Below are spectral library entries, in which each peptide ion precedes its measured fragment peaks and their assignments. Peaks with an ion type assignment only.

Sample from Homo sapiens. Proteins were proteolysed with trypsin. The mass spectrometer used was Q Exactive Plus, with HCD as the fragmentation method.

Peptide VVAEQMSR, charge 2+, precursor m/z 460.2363
101.071 = 0.05 <immonium Q>, 102.055 = 0.04 <immonium E>, 104.053 = 0.02 <immonium M>, 112.087 = 0.03 <immonium R-NH3>, 143.117 = 0.02 <VA-CO internal>, 158.092 = 0.05 <y1-NH3>
171.114 = 0.02 <VA internal>, 171.149 = 0.69 <a2>, 173.092 = 0.05 <AE-CO internal>, 175.119 = 0.17 <y1>, 199.144 = 0.23 <b2>, 201.087 = 0.05 <AE internal>
245.123 = 0.03 <y2-NH3>, 262.150 = 0.06 <y2>, 270.181 = 0.02 <b3>, 329.146 = 0.07 <AEQ internal>, 376.163 = 0.04 <y3-NH3>, 393.190 = 0.05 <y3>
504.223 = 0.04 <y4-NH3>, 521.250 = 0.19 <y4>, 632.284 = 0.02 <y5-H2O>, 650.291 = 0.15 <y5>, 703.320 = 0.03 <y6-H2O>, 704.302 = 0.03 <y6-NH3>
721.328 = 1.00 <y6>, 820.398 = 0.14 <y7>
Confidence: confident

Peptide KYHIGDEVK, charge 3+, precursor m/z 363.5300
102.055 = 0.22 <immonium E>, 110.071 = 1.00 <immonium H>, 129.102 = 0.77 <y1-H2O>, 130.086 = 0.52 <y1-NH3>, 136.076 = 0.16 <immonium Y>, 147.113 = 0.58 <y1>
173.056 = 0.19 <GD internal>, 245.076 = 0.10 <DE internal>, 246.181 = 0.38 <y2>, 273.135 = 0.14 <YH-CO internal>, 301.129 = 0.41 <YH internal>, 302.098 = 0.31 <GDE internal>
349.169 = 0.22 <b6-NH3^2>, 357.213 = 0.10 <y3-H2O>, 399.211 = 0.12 <y7^2>, 411.213 = 0.15 <b3-H2O>, 412.196 = 0.28 <b3-NH3>, 414.213 = 0.11 <YHI internal>
429.224 = 0.23 <b3>, 547.272 = 0.50 <y5>
Confidence: confident

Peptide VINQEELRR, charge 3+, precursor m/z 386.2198
101.071 = 0.06 <immonium Q>, 102.055 = 0.07 <immonium E>, 112.087 = 0.11 <immonium R-NH3>, 175.119 = 0.53 <y1>, 185.165 = 0.52 <a2>, 243.109 = 0.11 <NQ internal>
314.193 = 0.07 <y2-NH3>, 415.727 = 0.10 <y6^2>, 464.235 = 0.36 <y7-NH3^2>, 472.748 = 1.00 <y7^2>, 529.290 = 0.56 <y8^2>, 556.321 = 0.11 <y4-NH3>
685.363 = 0.13 <y5-NH3>
Confidence: confident